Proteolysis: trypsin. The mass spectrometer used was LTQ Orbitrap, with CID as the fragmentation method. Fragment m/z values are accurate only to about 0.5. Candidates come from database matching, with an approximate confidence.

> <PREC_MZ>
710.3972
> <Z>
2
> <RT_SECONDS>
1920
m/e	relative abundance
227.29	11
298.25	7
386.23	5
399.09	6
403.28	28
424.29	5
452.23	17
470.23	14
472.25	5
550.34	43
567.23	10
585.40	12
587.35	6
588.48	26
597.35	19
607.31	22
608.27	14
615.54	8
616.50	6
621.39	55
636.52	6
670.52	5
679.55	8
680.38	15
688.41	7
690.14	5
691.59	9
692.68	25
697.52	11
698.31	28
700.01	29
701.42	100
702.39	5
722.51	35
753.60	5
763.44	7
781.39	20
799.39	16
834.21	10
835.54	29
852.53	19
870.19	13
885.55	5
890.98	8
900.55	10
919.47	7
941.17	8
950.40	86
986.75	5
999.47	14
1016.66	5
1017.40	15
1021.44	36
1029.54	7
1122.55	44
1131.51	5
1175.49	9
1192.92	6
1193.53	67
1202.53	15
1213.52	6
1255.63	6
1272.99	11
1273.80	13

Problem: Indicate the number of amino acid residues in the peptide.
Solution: The peptide has 14 residues.

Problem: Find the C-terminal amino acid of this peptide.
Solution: Residue: lysine (K).

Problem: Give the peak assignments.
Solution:
y4: 403.28
y5 +F: 550.34
y6 +A: 621.39
y7 +T: 722.51
y8 +L: 835.54
y9 +D: 950.40
y10 +A: 1021.44
y11 +T: 1122.55
y12 +A: 1193.53
y12²⁺: 597.35
b3 +LIA: 298.25
b4 +T: 399.09
b5 +A: 470.23
b6 +D: 585.40
b7 +L: 698.31
b8 +T: 799.39
b10 +AF: 1017.40
b11 +N: 1131.51
b12 +A: 1202.53
y4-NH3: 386.23
y12-H2O: 1175.49
y12-H2O²⁺: 588.48
b5-H2O: 452.23
b6-H2O: 567.23
b7-H2O: 680.38
b8-H2O: 781.39
b10-H2O: 999.47
b13-H2O: 1255.63
precursor-H2O²⁺: 701.42

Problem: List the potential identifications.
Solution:
1. LIATADLTAFNAAK - 0.99

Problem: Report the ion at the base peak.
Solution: The ion observed at m/z 701.42 is precursor-H2O²⁺. It represents the whole peptide after loss of water.

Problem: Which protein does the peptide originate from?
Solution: Clostridial hydrophobic W (FXB42_07875, A0A5D0WPG9, Acetobacterium wieringae), residues 425 to 438.

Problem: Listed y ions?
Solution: y4, y5, y6, y7, y8, y9, y10, y11 and y12.